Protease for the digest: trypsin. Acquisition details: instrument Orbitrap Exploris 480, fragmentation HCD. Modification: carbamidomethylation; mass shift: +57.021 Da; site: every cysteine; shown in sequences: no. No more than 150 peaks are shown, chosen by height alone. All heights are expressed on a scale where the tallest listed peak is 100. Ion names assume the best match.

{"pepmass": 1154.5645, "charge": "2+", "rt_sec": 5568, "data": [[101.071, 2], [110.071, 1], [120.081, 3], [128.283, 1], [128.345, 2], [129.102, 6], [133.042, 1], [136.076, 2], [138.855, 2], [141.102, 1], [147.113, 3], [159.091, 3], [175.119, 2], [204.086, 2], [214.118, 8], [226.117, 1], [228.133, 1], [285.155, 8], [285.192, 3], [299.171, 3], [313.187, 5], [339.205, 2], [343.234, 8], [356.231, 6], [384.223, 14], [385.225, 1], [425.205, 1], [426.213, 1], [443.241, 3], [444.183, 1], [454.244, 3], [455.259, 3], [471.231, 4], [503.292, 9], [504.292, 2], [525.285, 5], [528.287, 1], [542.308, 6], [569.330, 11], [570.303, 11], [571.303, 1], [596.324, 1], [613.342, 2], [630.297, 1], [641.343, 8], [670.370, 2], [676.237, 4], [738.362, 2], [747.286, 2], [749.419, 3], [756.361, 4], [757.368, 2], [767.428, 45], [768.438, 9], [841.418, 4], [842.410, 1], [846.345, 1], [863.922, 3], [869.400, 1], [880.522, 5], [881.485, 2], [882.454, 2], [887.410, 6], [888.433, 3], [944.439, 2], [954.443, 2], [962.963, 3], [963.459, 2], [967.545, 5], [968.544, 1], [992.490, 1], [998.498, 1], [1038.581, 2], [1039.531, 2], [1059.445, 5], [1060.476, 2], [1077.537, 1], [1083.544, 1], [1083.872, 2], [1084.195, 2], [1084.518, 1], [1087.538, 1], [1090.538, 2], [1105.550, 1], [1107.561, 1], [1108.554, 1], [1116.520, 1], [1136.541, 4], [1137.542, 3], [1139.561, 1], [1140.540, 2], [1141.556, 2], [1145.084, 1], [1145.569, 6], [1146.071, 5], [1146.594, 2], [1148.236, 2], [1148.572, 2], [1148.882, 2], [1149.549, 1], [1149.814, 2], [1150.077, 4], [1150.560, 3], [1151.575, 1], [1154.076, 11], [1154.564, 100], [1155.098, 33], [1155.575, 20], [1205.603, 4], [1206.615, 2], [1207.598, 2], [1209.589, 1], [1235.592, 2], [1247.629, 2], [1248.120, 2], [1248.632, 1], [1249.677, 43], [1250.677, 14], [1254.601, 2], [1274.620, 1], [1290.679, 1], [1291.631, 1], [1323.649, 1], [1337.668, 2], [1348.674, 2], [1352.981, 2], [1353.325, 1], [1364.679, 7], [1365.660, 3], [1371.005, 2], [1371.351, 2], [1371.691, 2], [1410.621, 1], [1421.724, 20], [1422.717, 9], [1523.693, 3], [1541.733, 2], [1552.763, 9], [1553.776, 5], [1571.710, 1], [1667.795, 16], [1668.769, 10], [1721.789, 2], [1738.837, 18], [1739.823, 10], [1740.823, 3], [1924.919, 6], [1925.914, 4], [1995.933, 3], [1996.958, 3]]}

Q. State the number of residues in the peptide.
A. Length: 23 residues.

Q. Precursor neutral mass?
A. Take the m/z, subtract 1.00728, multiply what remains by 2, and you get 2307.114 Da.

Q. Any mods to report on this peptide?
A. No modification to report.

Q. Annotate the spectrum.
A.
1154.564: parent++
767.428: y7+
1249.677: y12+
1421.724: y14+
1738.837: y17+
1667.795: y16+
1250.677: y12+ isotope
384.223: b5+
569.330: y5+
570.303: b6+
768.438: y7+ isotope
1552.763: y15+
1422.717: y14+ isotope
214.118: b3+
641.343: b7+
343.234: y3+
1924.919: y18+
542.308: a6+
129.102: y1-H2O+
1145.569: parent-H2O++
356.231: a5+
887.410: b9+
1553.776: y15+ isotope
1059.445: b11+
313.187: b4+
1146.071: parent-H2O++ isotope
880.522: y8+
967.545: y9+
756.361: b8+
1925.914: y18+ isotope
962.963: y18++
285.192: a4+
159.091: Imm-W
749.419: y7-H2O+
147.113: y1+
1995.933: y19+
1523.693: b16-H2O+
613.342: a7+
944.439: b10+
1038.581: y10+
963.459: y18++ isotope
670.370: y6+
738.362: b8-H2O+
757.368: b8+ isotope
1721.789: b18-H2O+
954.443: y18-NH3++
1410.621: b15-H2O+
385.225: b5+ isotope
968.544: y9+ isotope
869.400: b9-H2O+
425.205: internal-PTPE
571.303: b6+ isotope

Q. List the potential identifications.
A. GGVVAWADMGDPNASIPTPEPVK - 99%